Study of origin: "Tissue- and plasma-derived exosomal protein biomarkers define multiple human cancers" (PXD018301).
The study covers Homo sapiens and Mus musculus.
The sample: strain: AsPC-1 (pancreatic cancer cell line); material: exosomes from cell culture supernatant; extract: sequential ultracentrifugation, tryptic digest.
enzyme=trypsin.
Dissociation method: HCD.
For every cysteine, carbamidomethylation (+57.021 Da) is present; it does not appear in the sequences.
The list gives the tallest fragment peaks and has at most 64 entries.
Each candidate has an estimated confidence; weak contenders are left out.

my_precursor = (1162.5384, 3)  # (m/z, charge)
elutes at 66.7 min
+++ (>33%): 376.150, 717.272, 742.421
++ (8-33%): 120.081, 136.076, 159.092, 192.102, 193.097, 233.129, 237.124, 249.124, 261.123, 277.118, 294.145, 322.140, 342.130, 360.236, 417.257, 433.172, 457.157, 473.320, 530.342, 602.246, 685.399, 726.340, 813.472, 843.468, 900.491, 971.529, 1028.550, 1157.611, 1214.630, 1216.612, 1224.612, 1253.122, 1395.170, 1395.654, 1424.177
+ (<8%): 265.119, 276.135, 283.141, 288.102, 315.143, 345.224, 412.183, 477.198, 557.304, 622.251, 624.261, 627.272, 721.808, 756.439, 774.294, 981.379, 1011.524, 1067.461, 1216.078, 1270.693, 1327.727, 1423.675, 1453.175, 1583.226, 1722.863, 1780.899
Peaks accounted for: nothing assigned
Suggested sequence: no confident match